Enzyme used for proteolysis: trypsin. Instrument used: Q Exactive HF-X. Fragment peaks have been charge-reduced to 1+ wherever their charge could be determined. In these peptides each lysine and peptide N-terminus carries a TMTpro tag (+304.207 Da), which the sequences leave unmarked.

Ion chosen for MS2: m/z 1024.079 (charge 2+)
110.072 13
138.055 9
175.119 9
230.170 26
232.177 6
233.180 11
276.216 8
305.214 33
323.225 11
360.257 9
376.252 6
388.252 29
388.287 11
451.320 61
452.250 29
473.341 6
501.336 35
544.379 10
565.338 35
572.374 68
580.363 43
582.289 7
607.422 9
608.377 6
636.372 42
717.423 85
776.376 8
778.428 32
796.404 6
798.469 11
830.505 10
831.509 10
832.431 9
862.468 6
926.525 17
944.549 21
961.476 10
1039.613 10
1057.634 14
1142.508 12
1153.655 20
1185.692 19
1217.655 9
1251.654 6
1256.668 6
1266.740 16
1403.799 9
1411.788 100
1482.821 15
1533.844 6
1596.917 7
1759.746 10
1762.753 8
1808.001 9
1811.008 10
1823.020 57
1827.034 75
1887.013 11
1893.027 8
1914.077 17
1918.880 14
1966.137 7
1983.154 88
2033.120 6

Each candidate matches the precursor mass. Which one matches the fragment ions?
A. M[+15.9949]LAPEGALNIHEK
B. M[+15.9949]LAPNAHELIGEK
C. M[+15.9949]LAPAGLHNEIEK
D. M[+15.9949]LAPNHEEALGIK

A: M[+15.9949]LAPEGALNIHEK. Match counts for b and y ions: 14 for A, 8 for B, 8 for C and 7 for D.

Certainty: 0.99
Matched peaks: 110.072 -> Imm-H; 305.214 -> intact tag; 451.320 -> y1; 452.250 -> b1; 501.336 -> b2-CH4SO; 565.338 -> b2; 572.374 -> b3-CH4SO; 580.363 -> y2; 582.289 -> int(PEGALN); 608.377 -> a3; 636.372 -> b3; 717.423 -> y3; 798.469 -> b5-CH4SO; 830.505 -> y4; 831.509 -> y4 13C; 862.468 -> b5; 926.525 -> b7-CH4SO; 944.549 -> y5; 1039.613 -> b8-CH4SO; 1057.634 -> y6; 1153.655 -> b9-CH4SO; 1185.692 -> y8; 1217.655 -> b9; 1266.740 -> b10-CH4SO; 1403.799 -> b11-CH4SO; 1411.788 -> y10; 1482.821 -> y11